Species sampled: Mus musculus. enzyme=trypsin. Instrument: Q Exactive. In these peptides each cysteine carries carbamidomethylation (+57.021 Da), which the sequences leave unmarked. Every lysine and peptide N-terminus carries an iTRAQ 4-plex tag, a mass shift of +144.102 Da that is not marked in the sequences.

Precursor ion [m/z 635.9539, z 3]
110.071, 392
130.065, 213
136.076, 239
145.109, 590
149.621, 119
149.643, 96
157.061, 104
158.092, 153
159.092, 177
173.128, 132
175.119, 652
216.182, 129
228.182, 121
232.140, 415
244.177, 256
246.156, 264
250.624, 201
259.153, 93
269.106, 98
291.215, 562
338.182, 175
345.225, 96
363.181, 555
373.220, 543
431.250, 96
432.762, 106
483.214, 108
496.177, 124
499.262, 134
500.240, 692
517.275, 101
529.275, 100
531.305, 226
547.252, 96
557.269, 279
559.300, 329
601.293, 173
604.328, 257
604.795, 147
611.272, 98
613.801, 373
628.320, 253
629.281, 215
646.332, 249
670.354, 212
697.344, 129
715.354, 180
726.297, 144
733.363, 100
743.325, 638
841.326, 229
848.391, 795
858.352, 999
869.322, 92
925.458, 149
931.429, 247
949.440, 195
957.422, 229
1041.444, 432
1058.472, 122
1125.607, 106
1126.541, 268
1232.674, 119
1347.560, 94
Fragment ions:
ion	m/z
y1 +R	175.119
y2 +G	232.140
y3 +M	363.181
y4 +H	500.240
y4²⁺	250.624
y5 +E	629.281
y6 +N	743.325
y7 +D	858.352
y8 +V	957.422
y9 +T	1058.472
y12 +SSD	1347.560
b1 +V	244.177
b2 +E	373.220
b3 +W	559.300
b4 +S	646.332
b5 +S	733.363
b6 +D	848.391
b7 +T	949.440
y1-NH3	158.092
y4-NH3	483.214
y5-H2O	611.272
y6-NH3	726.297
y7-NH3	841.326
y9-NH3	1041.444
b4-H2O	628.320
b5-H2O	715.354
b7-H2O	931.429
a1	216.182
a2	345.225
a3	531.305
HM internal	269.106
DNEH internal	496.177
immonium H	110.071
immonium W	159.092
intact tag	145.109
Candidates, best first: {"VEWSSDTVDNEHMGR": "99%"}
Elemental formula: C76[13C]3H120N23[15N]O29S
Calculated monoisotopic mass: 1904.8445 Da
Bond coverage: 14 of 14
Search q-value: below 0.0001
From protein: E3 ubiquitin-protein ligase PPP1R11 (Ppp1r11, Q8K1L5)
Taxon: Mus musculus